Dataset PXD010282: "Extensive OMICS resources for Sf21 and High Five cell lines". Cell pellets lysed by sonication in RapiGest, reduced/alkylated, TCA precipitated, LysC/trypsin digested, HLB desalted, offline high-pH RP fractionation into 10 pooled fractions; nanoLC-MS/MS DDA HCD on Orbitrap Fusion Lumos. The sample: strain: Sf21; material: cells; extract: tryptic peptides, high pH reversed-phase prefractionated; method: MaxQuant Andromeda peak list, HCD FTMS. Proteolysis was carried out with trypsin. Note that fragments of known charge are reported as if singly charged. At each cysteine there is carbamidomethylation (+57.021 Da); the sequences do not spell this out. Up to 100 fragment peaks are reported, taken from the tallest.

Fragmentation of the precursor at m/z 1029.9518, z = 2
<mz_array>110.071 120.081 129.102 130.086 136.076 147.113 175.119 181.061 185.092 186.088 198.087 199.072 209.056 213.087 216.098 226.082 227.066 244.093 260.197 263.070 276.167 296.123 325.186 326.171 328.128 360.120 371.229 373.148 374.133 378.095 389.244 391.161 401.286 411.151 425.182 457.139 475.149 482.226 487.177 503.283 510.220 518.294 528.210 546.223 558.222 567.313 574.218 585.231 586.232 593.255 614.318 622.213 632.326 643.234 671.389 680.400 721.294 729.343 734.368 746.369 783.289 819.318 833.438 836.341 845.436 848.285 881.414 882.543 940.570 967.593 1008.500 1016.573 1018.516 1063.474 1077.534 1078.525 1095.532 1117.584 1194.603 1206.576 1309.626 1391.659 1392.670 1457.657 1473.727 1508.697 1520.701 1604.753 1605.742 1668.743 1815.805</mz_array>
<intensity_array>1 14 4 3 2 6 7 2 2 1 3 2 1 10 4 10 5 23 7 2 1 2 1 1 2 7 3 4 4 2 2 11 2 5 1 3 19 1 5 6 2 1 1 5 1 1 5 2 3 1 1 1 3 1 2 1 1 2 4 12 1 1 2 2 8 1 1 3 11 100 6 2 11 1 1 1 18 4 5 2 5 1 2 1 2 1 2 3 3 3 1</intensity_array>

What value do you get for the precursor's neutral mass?
2057.889 Da, which is the difference m/z − 1.00728 multiplied by 2.

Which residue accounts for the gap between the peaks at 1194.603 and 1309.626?
The gap equals 115.023 and corresponds to aspartate (D), which has a residue mass of 115.027.

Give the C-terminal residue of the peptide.
That is lysine (K).

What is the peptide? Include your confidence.
QDFPDM[Oxidation]DVSYVNENEIK
Estimated probability: 99%

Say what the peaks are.
y1 at 147.11; y2 at 260.20; y3 at 389.24; y4 at 503.28; y5 at 632.33; y6 at 746.37; y7 at 845.44; y8 at 1008.50; y9 at 1095.53; y10 at 1194.60; y11 at 1309.63; y14 at 1668.74; y15 at 1815.81; b2 at 244.09; b3 at 391.16; y1-H2O at 129.10; y1-NH3 at 130.09; y3-H2O at 371.23; y5-H2O at 614.32; y6-NH3 at 729.34; y12-CH4SO at 1392.67; y14-CH4SO at 1604.75; b2-H2O at 226.08; b2-NH3 at 227.07; b3-H2O at 373.15; b3-NH3 at 374.13; b5-H2O at 585.23; b7-NH3 at 848.29; a2 at 216.10; int. PDM[Oxidation] at 360.12; int. DM[Oxidation]D at 378.10; int. PDM[Oxidation]D at 475.15; int. NENE at 487.18; int. PDM[Oxidation]DV at 574.22; imm(F) at 120.08; imm(Y) at 136.08